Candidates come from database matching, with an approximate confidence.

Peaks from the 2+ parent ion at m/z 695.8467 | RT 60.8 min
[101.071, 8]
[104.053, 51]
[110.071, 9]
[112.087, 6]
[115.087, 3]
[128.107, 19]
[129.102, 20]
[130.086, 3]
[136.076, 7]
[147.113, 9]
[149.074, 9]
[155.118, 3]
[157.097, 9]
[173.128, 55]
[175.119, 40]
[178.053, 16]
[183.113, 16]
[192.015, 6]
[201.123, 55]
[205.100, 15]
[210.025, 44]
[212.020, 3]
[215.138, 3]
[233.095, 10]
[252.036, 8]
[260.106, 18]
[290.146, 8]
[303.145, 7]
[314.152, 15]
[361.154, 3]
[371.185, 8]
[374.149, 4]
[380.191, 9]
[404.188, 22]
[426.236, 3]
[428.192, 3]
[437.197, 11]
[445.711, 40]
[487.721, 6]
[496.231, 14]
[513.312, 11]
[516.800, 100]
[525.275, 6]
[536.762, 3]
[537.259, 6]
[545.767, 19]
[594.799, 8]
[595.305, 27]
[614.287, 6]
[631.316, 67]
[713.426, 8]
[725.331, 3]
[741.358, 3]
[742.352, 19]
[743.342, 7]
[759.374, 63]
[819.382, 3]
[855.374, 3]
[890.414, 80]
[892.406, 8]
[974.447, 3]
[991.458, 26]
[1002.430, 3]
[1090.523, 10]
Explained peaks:
175.119  y1
290.146  y2
404.188  y3
631.316  y5
759.374  y6
380.191  y6++
890.414  y7
445.711  y7++
991.458  y8
496.231  y8++
1090.523  y9
545.767  y9++
741.358  y6-H2O
371.185  y6-H2O++
437.197  y7-NH3++
487.721  y8-NH3++
536.762  y9-H2O++
537.259  y9-NH3++
742.352  b6-H2O
743.342  b6-NH3
173.128  internal VT-CO
183.113  internal VT-H2O
201.123  internal VT
205.100  internal TM-CO
233.095  internal TM
260.106  internal MQ
361.154  internal TMQ
374.149  internal MQN
101.071  Imm-Q
104.053  Imm-M
112.087  Imm-R-NH3
What it could be:
- [Carbamyl]-EKVTMQNLNDR | 90%
Formula: C55H95N19O21S; Backbone bonds with an ion: 8 of 10; Stretches of unproven order: E1-K2, N7-L8

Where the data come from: The biological material was derived from Homo sapiens. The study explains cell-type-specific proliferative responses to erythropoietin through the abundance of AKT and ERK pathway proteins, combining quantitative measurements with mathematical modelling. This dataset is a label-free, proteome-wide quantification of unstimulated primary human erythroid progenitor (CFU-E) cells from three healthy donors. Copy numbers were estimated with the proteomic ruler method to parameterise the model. Sample conditions: strain: primary erythroid progenitor (CFU-E) cells; material: whole cell lysate; clinical group: healthy donor; treatment: unstimulated, growth factor deprived; method: label-free LC-MS/MS, Q Exactive. Frag. method: HCD.